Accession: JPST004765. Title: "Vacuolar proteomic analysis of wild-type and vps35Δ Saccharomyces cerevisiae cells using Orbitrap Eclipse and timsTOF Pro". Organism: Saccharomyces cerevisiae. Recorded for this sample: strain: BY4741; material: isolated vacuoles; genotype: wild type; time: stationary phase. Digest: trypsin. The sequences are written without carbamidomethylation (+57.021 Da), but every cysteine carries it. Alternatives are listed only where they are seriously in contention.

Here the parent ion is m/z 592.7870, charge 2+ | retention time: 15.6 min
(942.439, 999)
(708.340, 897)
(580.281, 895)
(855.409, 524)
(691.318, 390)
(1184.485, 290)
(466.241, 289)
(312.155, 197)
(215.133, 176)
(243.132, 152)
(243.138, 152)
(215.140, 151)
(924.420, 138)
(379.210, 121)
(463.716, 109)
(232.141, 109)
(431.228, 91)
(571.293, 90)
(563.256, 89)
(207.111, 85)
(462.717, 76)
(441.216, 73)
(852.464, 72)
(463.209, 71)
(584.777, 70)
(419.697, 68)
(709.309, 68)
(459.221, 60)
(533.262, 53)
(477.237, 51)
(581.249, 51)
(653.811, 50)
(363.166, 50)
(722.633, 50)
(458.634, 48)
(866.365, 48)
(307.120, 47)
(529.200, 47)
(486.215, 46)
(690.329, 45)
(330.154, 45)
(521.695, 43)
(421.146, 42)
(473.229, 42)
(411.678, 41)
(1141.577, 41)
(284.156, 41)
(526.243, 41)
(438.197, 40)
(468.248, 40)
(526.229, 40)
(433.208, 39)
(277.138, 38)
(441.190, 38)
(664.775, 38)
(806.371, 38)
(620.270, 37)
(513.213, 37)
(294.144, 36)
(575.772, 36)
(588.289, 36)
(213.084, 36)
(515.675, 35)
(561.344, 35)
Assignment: EISFQNSFGR (prob. 99%)
Modifications: none
Molecular formula: C52H77N15O17
Bond coverage: 7 of 9
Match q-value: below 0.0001
Protein match: Serine/threonine-protein kinase TOR2 (TOR2, P32600)
Location: 2007-2016
Protein's organism: Saccharomyces cerevisiae
Order not fixed by the main ion series: E1-I2, G9-R10
Ion assignments: 942.44 y8; 708.34 y6; 580.28 y5; 855.41 y7; 691.32 y6-NH3; 466.24 y4; 312.16 b3-H2O; 243.13 b2; 215.14 a2; 924.42 y8-H2O; 379.21 y3; 232.14 y2; 563.26 y5-NH3; 462.72 y8-H2O^2; 463.21 y8-NH3^2; 419.70 y7-NH3^2; 459.22 b4-H2O; 477.24 b4; 363.17 internal-SFQ; 690.33 y6-H2O; 806.37 b7